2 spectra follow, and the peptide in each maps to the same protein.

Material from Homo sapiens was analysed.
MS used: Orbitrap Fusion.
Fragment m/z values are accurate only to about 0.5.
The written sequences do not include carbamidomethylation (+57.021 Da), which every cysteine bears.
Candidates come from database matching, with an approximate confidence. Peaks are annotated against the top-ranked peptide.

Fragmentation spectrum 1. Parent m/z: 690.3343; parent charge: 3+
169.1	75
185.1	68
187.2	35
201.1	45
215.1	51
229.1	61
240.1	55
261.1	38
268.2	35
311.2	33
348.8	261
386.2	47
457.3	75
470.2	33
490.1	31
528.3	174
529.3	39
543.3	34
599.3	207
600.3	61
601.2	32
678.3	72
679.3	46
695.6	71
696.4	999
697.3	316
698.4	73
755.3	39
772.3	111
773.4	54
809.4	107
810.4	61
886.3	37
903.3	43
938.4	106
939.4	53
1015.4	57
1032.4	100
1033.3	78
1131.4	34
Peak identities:
m/z 185.1: y_1
m/z 187.2: a_2
m/z 215.1: b_2
m/z 229.1: y_4 2+
m/z 268.2: b_3-H2O
m/z 348.8: y_7 2+
m/z 386.2: y_3
m/z 457.3: y_4
m/z 528.3: y_5
m/z 529.3: y_5 M+1
m/z 543.3: b_5
m/z 599.3: y_6
m/z 600.3: y_6 M+1
m/z 696.4: y_7
m/z 697.3: y_7 M+1
m/z 772.3: b_7
m/z 773.4: b_7 M+1
m/z 809.4: y_8
m/z 810.4: y_8 M+1
m/z 886.3: b_8-NH3
m/z 903.3: b_8
m/z 938.4: y_9
m/z 939.4: y_9 M+1
m/z 1015.4: b_9-NH3
m/z 1032.4: b_9
m/z 1033.3: b_9 M+1
m/z 1131.4: b_10
Sequence: ITAQENDMEVELPAAANSR[Label:13C(6)15N(4)]
Est. probability: 99%

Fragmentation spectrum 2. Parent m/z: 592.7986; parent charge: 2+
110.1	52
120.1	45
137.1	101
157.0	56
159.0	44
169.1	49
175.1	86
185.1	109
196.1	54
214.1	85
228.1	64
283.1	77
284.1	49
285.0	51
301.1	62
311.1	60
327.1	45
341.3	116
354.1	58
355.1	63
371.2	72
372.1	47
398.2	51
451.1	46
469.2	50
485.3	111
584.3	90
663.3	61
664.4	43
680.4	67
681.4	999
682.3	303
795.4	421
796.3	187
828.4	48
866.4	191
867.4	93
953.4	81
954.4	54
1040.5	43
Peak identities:
m/z 185.1: y_1
m/z 214.1: b_3-H2O
m/z 301.1: b_4-H2O
m/z 341.3: y_6 2+
m/z 354.1: y_3-NH3
m/z 371.2: y_3
m/z 398.2: y_7 2+
m/z 485.3: y_4
m/z 584.3: y_5
m/z 663.3: y_6-H2O
m/z 681.4: y_6
m/z 682.3: y_6 M+1
m/z 795.4: y_7
m/z 866.4: y_8
m/z 867.4: y_8 M+1
m/z 953.4: y_9
m/z 954.4: y_9 M+1
m/z 1040.5: y_10
Sequence: GSSSANPVNSVR[Label:13C(6)15N(4)]
Est. probability: 99%

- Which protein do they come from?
  Kinesin-like protein KIF2C (KIF2C, Q99661).

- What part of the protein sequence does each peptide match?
  ITAQENDMEVELPAAANSR (122-140), GSSSANPVNSVR (178-189).

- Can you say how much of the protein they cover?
  4% (31 of 725 residues).